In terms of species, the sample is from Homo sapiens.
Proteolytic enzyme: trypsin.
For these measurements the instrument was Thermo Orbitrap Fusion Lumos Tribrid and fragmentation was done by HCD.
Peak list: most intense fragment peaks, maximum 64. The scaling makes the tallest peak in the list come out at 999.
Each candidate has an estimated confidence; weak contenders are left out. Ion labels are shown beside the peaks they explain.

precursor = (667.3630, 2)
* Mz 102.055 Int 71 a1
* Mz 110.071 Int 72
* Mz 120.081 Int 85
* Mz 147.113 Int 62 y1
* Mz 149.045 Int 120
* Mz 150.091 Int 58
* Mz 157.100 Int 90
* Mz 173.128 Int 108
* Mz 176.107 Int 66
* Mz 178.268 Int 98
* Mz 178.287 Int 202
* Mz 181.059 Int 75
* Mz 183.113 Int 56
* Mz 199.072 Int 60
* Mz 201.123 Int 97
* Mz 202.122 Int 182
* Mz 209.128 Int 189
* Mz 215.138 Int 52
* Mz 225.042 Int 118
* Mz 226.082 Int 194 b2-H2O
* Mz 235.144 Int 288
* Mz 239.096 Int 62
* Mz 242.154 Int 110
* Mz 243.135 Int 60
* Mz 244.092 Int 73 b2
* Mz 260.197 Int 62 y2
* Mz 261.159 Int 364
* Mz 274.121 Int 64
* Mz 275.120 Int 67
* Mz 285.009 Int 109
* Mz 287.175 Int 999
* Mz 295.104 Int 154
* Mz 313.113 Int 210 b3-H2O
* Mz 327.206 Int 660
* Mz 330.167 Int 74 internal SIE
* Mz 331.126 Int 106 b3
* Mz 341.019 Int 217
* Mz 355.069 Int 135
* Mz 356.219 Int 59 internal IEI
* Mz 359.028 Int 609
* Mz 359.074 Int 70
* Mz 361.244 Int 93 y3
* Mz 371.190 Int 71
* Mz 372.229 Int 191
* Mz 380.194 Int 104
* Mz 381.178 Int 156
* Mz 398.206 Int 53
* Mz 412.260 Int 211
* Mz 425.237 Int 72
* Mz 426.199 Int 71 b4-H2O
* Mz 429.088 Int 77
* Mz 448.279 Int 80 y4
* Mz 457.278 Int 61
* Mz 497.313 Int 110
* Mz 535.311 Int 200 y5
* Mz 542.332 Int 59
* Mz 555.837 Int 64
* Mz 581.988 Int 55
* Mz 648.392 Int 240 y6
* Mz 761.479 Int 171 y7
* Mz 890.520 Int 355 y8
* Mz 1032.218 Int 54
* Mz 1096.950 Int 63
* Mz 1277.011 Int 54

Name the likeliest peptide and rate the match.
ENSIEILSSTIK
Estimated confidence: 99%

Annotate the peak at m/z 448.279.
The signal at m/z 448.279 is annotated y4: the last 4 residues (STIK), charge 1+.

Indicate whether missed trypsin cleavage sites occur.
Missed sites: 0.

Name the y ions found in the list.
y1, y2, y3, y4, y5, y6, y7 and y8.

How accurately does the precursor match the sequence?
Expected m/z 667.3641; deviation -1.7 ppm.